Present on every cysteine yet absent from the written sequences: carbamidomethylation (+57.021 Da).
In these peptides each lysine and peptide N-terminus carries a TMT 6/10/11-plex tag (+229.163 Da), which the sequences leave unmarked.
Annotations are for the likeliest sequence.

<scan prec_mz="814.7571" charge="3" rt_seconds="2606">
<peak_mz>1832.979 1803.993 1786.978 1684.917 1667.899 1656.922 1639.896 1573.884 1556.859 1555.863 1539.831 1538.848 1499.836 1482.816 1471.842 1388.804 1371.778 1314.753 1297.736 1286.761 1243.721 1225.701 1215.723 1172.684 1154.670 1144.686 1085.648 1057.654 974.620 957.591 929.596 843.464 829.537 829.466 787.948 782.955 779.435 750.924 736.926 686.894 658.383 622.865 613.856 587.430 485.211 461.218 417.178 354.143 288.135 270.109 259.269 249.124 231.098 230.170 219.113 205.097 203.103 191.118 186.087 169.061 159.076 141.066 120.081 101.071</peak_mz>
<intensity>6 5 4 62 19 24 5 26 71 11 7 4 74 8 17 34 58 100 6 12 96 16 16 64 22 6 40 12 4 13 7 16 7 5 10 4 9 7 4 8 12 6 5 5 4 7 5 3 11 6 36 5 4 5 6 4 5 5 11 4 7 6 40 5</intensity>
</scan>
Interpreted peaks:
  587.430 b1
  829.537 b3
  957.591 b4
  1085.648 b5
  1172.684 b6
  1243.721 b7
  1314.753 b8
  1371.778 b9
  1499.836 b10
  1556.859 b11
  1684.917 b12
  159.076 y2-18
  1154.670 b6-18
  1225.701 b7-18
  613.856 b7-17^2
  1297.736 b8-17
  1482.816 b10-17
  1538.848 b11-18
  1539.831 b11-17
  1667.899 b12-17
  929.596 a4
  1057.654 a5
  1144.686 a6
  1215.723 a7
  1286.761 a8
  1471.842 a10
  1656.922 a12
  186.087 internal GQ
  191.118 internal FA-28
  203.103 internal TE-28
  205.097 internal FG
  219.113 internal FA
  231.098 internal TE
  461.218 internal QGQF
  101.071 imm Q
  120.081 imm F
  230.170 whole tag
Suggested sequence: KQNQQSAAGQGQFGTEFAS
Posterior probability: 99%
PTMs: only the fixed ones
Elemental formula: C99[13C]8H166N28[15N]2O35
Theoretical neutral mass: 2441.2341 Da
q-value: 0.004

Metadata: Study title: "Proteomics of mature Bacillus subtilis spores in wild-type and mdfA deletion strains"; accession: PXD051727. Sample from Bacillus subtilis PY79. Experimental condition: strain: PY79; material: mature spores; extract: high pH reversed-phase peptide fraction; fraction: 6. Protease used: trypsin. The peptides were measured on Orbitrap Fusion.